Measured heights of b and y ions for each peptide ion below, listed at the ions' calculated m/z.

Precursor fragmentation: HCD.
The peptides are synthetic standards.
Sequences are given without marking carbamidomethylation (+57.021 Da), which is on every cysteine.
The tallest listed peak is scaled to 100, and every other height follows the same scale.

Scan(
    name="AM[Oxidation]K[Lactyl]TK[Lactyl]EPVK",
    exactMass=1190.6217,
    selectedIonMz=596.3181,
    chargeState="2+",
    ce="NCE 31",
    MZ=np.array([147.113,219.080,246.181,343.234,360.683,387.224,419.196,425.205,472.277,473.731,487.282,520.244,560.800,672.393,720.360,773.440,849.402,973.556,1045.523,1120.592]),
    rel=np.array([36,30,5,63,1,1,21,1,13,1,12,6,18,29,2,72,5,100,1,1]),
    assignment=["y1","b2","y2","y3","b5^2+","y6^2+","b3","b6^2+","y4","b7^2+","y7^2+","b4","y8^2+","y5","b5","y6","b6","y7","b8","y8"]
)

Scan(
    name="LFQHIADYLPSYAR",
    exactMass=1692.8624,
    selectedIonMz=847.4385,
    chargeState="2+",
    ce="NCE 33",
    MZ=np.array([175.119,246.156,261.160,389.218,409.219,496.251,526.277,593.304,639.361,653.333,706.388,710.398,825.425,869.452,984.479,1055.516,1168.600,1305.659]),
    rel=np.array([56,9,29,25,4,5,74,75,25,5,25,7,6,61,30,100,36,9]),
    assignment=["y1","y2","b2","b3","y3","y4","b4","y5","b5","y11^2+","y6","b6","b7","y7","y8","y9","y10","y11"]
)

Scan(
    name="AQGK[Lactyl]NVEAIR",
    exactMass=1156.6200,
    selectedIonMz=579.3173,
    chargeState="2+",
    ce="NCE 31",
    MZ=np.array([175.119,200.103,257.124,286.145,288.203,359.240,451.259,457.241,479.769,488.283,543.799,571.283,587.351,670.352,701.394,799.394,901.510,958.532,983.516,1086.590]),
    rel=np.array([69,63,12,8,14,24,23,3,5,19,3,11,19,2,50,3,12,100,1,1]),
    assignment=["y1","b2","b3","b5^2+","y2","y3","y7^2+","b4","y8^2+","y4","y9^2+","b5","y5","b6","y6","b7","y7","y8","b9","y9"]
)

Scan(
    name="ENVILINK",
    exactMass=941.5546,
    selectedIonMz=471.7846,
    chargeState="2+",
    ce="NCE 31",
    MZ=np.array([147.113,244.093,244.166,261.156,300.708,343.161,350.242,374.240,456.245,487.324,569.329,600.408,699.476,796.456,813.519]),
    rel=np.array([29,41,4,79,1,12,2,46,3,100,3,66,25,1,3]),
    assignment=["y1","b2","y4^2+","y2","y5^2+","b3","y6^2+","y3","b4","y4","b5","y5","y6","b7","y7"]
)

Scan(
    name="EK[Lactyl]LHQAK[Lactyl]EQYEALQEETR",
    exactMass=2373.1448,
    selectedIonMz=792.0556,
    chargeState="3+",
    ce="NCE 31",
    MZ=np.array([175.119,276.167,330.166,331.659,354.687,390.206,405.209,423.719,443.250,488.241,490.264,534.252,554.785,580.309,618.815,662.310,700.346,708.367,764.868,775.394,779.405,798.381,800.386,846.432,975.474,979.521,1023.000,1050.000,1108.563,1138.537,1236.622,1266.596,1395.639,1399.685,1528.728]),
    rel=np.array([31,36,25,11,1,3,16,3,6,4,18,37,24,19,34,77,21,11,9,100,31,8,5,89,78,44,3,6,39,49,29,10,18,10,2]),
    assignment=["y1","y2","b2","y5^2+","b5^2+","b6^2+","y3","y7^2+","b3","y8^2+","b7^2+","y4","b8^2+","b4","b9^2+","y5","b10^2+","b5","b11^2+","y6","b6","y12^2+","b12^2+","y7","y8","b7","y16^2+","b16^2+","b8","y9","b9","y10","y11","b10","b11"]
)

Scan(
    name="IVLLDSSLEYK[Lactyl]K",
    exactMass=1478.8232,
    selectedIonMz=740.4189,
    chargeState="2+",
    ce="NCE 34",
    MZ=np.array([147.113,213.160,326.244,347.229,439.328,510.292,554.355,639.335,752.419,839.451,926.483,1041.510,1154.594,1267.678,1366.746]),
    rel=np.array([8,100,30,29,1,33,2,17,9,13,30,67,43,52,6]),
    assignment=["y1","b2","b3","y2","b4","y3","b5","y4","y5","y6","y7","y8","y9","y10","y11"]
)

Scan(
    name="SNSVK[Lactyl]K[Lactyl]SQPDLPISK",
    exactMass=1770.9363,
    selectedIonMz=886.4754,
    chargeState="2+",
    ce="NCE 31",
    MZ=np.array([147.113,202.082,234.145,289.114,347.229,388.183,444.282,557.366,588.299,592.830,608.296,672.393,692.888,713.365,742.422,769.445,788.415,875.447,897.504,984.536,1003.505,1184.652,1215.585,1328.669,1384.768,1483.837,1538.806,1625.838]),
    rel=np.array([10,14,47,26,6,7,100,25,9,1,1,2,6,2,1,50,6,2,6,29,4,26,1,2,14,1,1,1]),
    assignment=["y1","b2","y2","b3","y3","b4","y4","y5","b5","y10^2+","b10^2+","y6","y11^2+","b12^2+","y12^2+","y7","b6","b7","y8","y9","b8","y10","b10","b11","y11","y12","b13","b14"]
)

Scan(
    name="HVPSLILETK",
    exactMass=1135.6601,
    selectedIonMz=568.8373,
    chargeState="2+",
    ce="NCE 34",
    MZ=np.array([147.113,237.135,248.160,324.197,377.203,380.739,450.774,490.287,534.303,603.371,647.388,716.455,760.472,803.487,889.514,900.540,999.608]),
    rel=np.array([14,88,14,1,5,1,2,15,2,11,4,4,2,5,2,100,4]),
    assignment=["y1","b2","y2","b6^2+","y3","b7^2+","y8^2+","y4","b5","y5","b6","y6","b7","y7","b8","y8","y9"]
)

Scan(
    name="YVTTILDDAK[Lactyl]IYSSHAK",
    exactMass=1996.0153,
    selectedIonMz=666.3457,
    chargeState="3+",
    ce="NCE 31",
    MZ=np.array([147.113,178.108,218.150,263.139,346.672,364.187,403.214,442.241,465.234,503.272,529.273,653.817,691.403,692.336,710.359,766.901,805.420,806.429,817.425,867.949,890.444,921.456,992.494,1005.536,1076.573,1191.600,1306.627,1419.711,1532.796]),
    rel=np.array([91,42,31,82,2,3,2,26,12,10,37,5,3,100,53,32,55,12,31,3,14,4,8,22,7,11,23,29,4]),
    assignment=["y1","y3^2+","y2","b2","y6^2+","b3","y7^2+","y4","b4","y8^2+","y5","y11^2+","b6","y6","y12^2+","y13^2+","y7","b7","y14^2+","y15^2+","b15^2+","b8","b9","y8","y9","y10","y11","y12","y13"]
)

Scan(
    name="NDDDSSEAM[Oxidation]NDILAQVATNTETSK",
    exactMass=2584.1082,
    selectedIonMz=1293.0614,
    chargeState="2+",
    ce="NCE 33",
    MZ=np.array([230.077,335.193,460.131,464.235,547.163,565.283,679.326,780.373,851.411,950.479,1078.537,1149.575,1262.659,1375.743]),
    rel=np.array([15,35,15,16,17,23,34,60,100,36,26,38,47,20]),
    assignment=["b2","y3","b4","y4","b5","y5","y6","y7","y8","y9","y10","y11","y12","y13"]
)

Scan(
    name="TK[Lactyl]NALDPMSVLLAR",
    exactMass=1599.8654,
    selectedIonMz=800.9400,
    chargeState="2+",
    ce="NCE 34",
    MZ=np.array([175.119,246.156,302.171,359.240,416.214,472.324,487.251,571.393,600.335,658.425,789.465,886.518,1001.545,1114.629,1185.666,1299.709]),
    rel=np.array([13,3,24,3,16,4,12,2,1,3,2,100,26,17,11,27]),
    assignment=["y1","y2","b2","y3","b3","y4","b4","y5","b5","y6","y7","y8","y9","y10","y11","y12"]
)

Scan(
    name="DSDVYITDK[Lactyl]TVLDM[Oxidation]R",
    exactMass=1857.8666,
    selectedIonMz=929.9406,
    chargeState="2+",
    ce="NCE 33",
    MZ=np.array([175.119,203.066,318.093,322.154,417.162,437.181,550.265,580.225,649.334,693.309,750.381,950.498,1065.525,1166.572,1279.656,1442.720]),
    rel=np.array([15,9,100,43,67,21,19,29,11,4,16,11,19,63,28,22]),
    assignment=["y1","b2","b3","y2","b4","y3","y4","b5","y5","b6","y6","y7","y8","y9","y10","y11"]
)

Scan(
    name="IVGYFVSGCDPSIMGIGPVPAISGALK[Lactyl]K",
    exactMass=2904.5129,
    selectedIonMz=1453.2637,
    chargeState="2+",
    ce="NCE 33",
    MZ=np.array([347.229,580.313,675.404,956.578,1152.699,1209.720,1510.866]),
    rel=np.array([25,20,27,100,30,68,35]),
    assignment=["y2","b5","y6","y9","y11","y12","y15"]
)

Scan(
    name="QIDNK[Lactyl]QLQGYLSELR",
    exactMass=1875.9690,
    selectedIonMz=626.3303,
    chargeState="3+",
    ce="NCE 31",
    MZ=np.array([175.119,242.150,288.203,336.172,357.177,417.246,419.227,483.256,504.278,603.828,671.336,795.394,799.394,818.420,912.479,965.505,1078.589]),
    rel=np.array([36,41,53,4,2,52,3,19,1,3,37,7,17,29,13,100,13]),
    assignment=["y1","b2","y2","b5^2+","b3","y3","y7^2+","y8^2+","y4","y10^2+","b5","b13^2+","b6","y13^2+","b7","y8","y9"]
)